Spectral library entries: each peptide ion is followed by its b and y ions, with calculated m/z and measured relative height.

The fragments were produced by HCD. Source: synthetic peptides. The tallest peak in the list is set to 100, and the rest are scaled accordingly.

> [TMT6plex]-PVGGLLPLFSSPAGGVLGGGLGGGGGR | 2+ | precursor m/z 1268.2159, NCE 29
[175.119,2] = y1
[346.183,2] = y4
[403.205,2] = y5
[426.291,16] = b2
[460.226,4] = y6
[483.313,7] = b3
[540.334,7] = b4
[630.332,2] = y8
[653.418,39] = b5
[687.353,4] = y9
[744.375,9] = y10
[766.502,100] = b6
[857.459,7] = y11
[863.555,2] = b7
[885.468,3] = y21^2+
[942.010,1] = y22^2+
[976.639,12] = b8
[1013.549,3] = y13
[1070.570,6] = y14
[1123.708,14] = b9
[1141.607,2] = y15
[1210.740,7] = b10
[1238.660,21] = y16
[1297.772,12] = b11
[1325.692,9] = y17
[1412.724,16] = y18
[1465.862,4] = b13
[1522.883,1] = b14
[1559.792,11] = y19
[1672.877,3] = y20
[1678.973,4] = b16
[1769.929,64] = y21
[1792.057,4] = b17
[1849.078,1] = b18
[1883.013,11] = y22
[1996.097,1] = y23

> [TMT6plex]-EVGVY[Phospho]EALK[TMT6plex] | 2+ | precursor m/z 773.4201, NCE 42
[359.213,100] = b1
[376.276,62] = y1
[458.281,32] = b2
[489.360,22] = y2
[515.303,39] = b3
[560.397,24] = y3
[614.371,28] = b4
[689.440,11] = y4
[857.401,8] = b5
[932.469,6] = y5
[986.443,12] = b6
[1031.538,2] = y6
[1057.480,10] = b7
[1088.559,6] = y7
[1170.565,3] = b8
[1187.627,4] = y8

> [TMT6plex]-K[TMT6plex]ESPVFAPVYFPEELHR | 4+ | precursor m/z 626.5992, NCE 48
[175.119,35] = y1
[294.218,5] = b1^2+
[312.178,6] = y2
[358.739,11] = b2^2+
[390.704,5] = y6^2+
[402.255,28] = b3^2+
[425.262,10] = y3
[450.781,8] = b4^2+
[500.316,100] = b5^2+
[554.305,14] = y4
[573.850,84] = b6^2+
[587.428,7] = b1
[609.368,54] = b7^2+
[657.895,2] = b8^2+
[683.347,13] = y5
[716.471,4] = b2
[780.400,30] = y6
[803.503,5] = b3
[927.468,3] = y7
[999.624,7] = b5
[1090.532,3] = y8
[1146.692,4] = b6
[1217.729,6] = b7

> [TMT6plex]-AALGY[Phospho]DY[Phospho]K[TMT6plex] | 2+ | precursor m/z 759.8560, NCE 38
[301.207,81] = b1
[372.244,100] = b2
[376.276,26] = y1
[485.328,55] = b3
[517.695,3] = y5^2+
[542.350,22] = b4
[574.237,2] = y6^2+
[609.756,1] = y7^2+
[619.305,58] = y2
[734.332,14] = y3
[785.380,7] = b5
[900.407,38] = b6
[977.362,3] = y4
[1034.383,24] = y5
[1143.436,5] = b7
[1147.468,12] = y6
[1218.505,12] = y7

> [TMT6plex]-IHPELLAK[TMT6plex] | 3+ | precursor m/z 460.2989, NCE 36
[240.660,10] = b2^2+
[289.187,7] = b3^2+
[343.254,52] = b1
[353.708,73] = b4^2+
[376.276,35] = y1
[410.250,13] = b5^2+
[447.313,79] = y2
[450.292,1] = y6^2+
[480.313,100] = b2
[560.397,39] = y3
[673.481,21] = y4
[706.409,7] = b4
[802.524,5] = y5
[819.493,2] = b5
[899.576,1] = y6

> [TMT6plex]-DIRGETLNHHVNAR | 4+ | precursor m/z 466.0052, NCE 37
[175.119,21] = y1
[246.156,4] = y2
[298.667,64] = y5^2+
[307.695,4] = b3^2+
[345.197,72] = b1
[360.199,40] = y3
[367.196,10] = y6^2+
[400.727,5] = b5^2+
[422.565,1] = b9^3+
[424.218,2] = y7^2+
[451.251,10] = b6^2+
[458.281,5] = b2
[459.267,100] = y4
[468.251,2] = b10^3+
[468.580,2] = y12^3+
[480.760,1] = y8^2+
[501.274,5] = b11^3+
[506.275,15] = y13^3+
[507.793,12] = b7^2+
[531.284,2] = y9^2+
[539.288,2] = b12^3+
[564.814,73] = b8^2+
[596.326,47] = y5
[624.316,5] = y11^2+
[633.344,25] = b9^2+
[701.873,1] = b10^2+
[733.385,5] = y6
[847.428,3] = y7
[901.494,2] = b6
[1014.578,3] = b7
[1128.621,24] = b8

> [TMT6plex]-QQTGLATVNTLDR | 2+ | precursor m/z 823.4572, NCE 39
[175.119,100] = y1
[290.146,7] = y2
[358.229,58] = b1
[403.230,8] = y3
[486.287,31] = b2
[504.278,7] = y4
[587.335,13] = b3
[618.321,7] = y5
[644.357,27] = b4
[717.389,5] = y6
[757.441,26] = b5
[818.437,6] = y7
[828.478,22] = b6
[889.474,7] = y8
[929.525,15] = b7
[1002.558,3] = y9
[1028.594,4] = b8
[1059.579,10] = y10
[1142.637,5] = b9
[1160.627,10] = y11
[1288.686,6] = y12
[1471.795,5] = b12

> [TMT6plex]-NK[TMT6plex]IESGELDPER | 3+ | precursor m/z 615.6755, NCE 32
[175.119,13] = y1
[351.239,2] = b2^2+
[401.214,73] = y3
[407.781,2] = b3^2+
[472.302,6] = b4^2+
[515.818,3] = b5^2+
[544.329,2] = b6^2+
[608.851,10] = b7^2+
[629.325,2] = y5
[665.393,4] = b8^2+
[722.906,100] = b9^2+
[835.954,4] = b11^2+